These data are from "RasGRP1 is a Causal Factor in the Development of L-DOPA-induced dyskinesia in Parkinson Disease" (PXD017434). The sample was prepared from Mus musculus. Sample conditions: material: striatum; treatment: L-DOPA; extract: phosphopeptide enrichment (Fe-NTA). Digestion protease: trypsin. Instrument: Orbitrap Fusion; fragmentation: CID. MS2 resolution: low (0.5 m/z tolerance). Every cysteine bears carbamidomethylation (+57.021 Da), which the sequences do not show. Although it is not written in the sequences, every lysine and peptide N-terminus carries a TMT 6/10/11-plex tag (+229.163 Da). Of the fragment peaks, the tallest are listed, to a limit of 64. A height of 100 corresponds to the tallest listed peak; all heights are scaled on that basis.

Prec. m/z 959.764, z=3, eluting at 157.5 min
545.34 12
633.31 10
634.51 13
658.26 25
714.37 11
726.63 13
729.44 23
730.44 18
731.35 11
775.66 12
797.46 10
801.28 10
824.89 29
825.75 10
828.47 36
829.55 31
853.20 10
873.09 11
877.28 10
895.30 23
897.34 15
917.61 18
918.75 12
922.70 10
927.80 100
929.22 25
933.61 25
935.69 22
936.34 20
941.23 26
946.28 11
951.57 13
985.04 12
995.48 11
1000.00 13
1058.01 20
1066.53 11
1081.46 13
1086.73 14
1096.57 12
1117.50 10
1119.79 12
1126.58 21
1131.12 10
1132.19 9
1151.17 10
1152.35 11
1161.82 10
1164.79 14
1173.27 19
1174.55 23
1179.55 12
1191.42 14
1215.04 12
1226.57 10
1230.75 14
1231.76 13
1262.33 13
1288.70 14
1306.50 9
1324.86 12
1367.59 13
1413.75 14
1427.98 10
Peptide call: SEVIAVEESGPVYDS(ph)EDELEESR [favoured] / SEVIAVEESGPVY(ph)DSEDELEESR [outside chance]
Source protein: Capping protein inhibiting regulator of actin like (Cracdl, E9Q3M9)
Protein positions: 61-83
Taxon: Mus musculus
Measured neutral mass: 2876.270 Da
Fragment annotation (best match): 633.31 -> y5 | 877.28 -> y7 | 1173.27 -> y9 | 545.34 -> b3 | 658.26 -> b4 | 729.44 -> b5 | 828.47 -> b6 | 1086.73 -> b8 | 1230.75 -> b10 | 936.34 -> b15 2+ | 1179.55 -> b19 2+ | 775.66 -> y12 2+ or y13-H3PO4 2+ | 853.20 -> b14 2+ or y14 2+ | 1231.76 -> b10 iso1